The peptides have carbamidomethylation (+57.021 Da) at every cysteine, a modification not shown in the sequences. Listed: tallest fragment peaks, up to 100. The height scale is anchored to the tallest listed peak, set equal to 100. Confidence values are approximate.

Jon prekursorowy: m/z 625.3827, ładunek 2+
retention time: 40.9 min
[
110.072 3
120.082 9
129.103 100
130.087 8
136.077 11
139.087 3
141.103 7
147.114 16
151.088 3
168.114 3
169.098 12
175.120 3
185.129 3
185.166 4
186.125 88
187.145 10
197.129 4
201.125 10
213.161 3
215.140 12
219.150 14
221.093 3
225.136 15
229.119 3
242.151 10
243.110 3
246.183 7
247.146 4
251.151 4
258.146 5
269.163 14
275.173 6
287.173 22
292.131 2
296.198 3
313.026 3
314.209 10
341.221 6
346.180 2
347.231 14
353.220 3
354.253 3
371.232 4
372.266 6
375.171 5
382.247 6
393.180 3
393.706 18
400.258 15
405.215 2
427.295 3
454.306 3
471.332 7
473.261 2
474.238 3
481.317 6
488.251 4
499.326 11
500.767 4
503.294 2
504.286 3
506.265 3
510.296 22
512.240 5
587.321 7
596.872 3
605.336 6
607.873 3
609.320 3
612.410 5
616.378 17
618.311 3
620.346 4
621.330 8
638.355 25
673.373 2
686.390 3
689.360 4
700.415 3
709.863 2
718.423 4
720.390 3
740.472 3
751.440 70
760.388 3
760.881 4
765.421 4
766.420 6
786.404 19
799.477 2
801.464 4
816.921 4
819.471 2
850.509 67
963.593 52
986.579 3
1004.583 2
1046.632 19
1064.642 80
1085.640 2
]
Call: GKTLVIQYTVK (0.99)
Chemical formula: C58H100N14O16
Theoretical neutral mass: 1248.7442 Da
Mass error: +5.3 ppm
Explained intensity: 78%
Cleavages seen: 10 of 10
Source protein: Calreticulin-3 (CALR3, Q96L12)
Protein's organism: Homo sapiens
Order not fixed by the main ion series: none
Ions assigned: 147.114 is y1+; 246.183 is y2+; 347.231 is y3+; 510.296 is y4+; 638.355 is y5+; 751.440 is y6+; 850.509 is y7+; 963.593 is y8+; 1064.642 is y9+; 596.872 is y10++; 186.125 is b2+; 287.173 is b3+; 400.258 is b4+; 499.326 is b5+; 612.410 is b6+; 740.472 is b7+; 1004.583 is b9+; 129.103 is y1-H2O+; 130.087 is y1-NH3+; 620.346 is y5-H2O+; 621.330 is y5-NH3+; 1046.632 is y9-H2O+; 168.114 is b2-H2O+; 169.098 is b2-NH3+; 269.163 is b3-H2O+; 382.247 is b4-H2O+; 481.317 is b5-H2O+; 986.579 is b9-H2O+; 1085.640 is b10-H2O+; 372.266 is a4+; 471.332 is a5+; 616.378 is parent-H2O++; 185.166 is internal-LV-CO; 187.145 is internal-TL-CO; 197.129 is internal-TL-H2O; 201.125 is internal-TV; 213.161 is internal-LV; 215.140 is internal-TL; 242.151 is internal-IQ; 292.131 is internal-QY; 296.198 is internal-TLV-H2O; 314.209 is internal-TLV; 341.221 is internal-VIQ; 375.171 is internal-QYT-H2O; 393.180 is internal-QYT; 405.215 is internal-IQY; 427.295 is internal-TLVI; 454.306 is internal-LVIQ; 504.286 is internal-VIQY; 506.265 is internal-IQYT; 136.077 is imm Y

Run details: The sample comes from Homo sapiens. The digestion used trypsin. Fragmentation technique: HCD.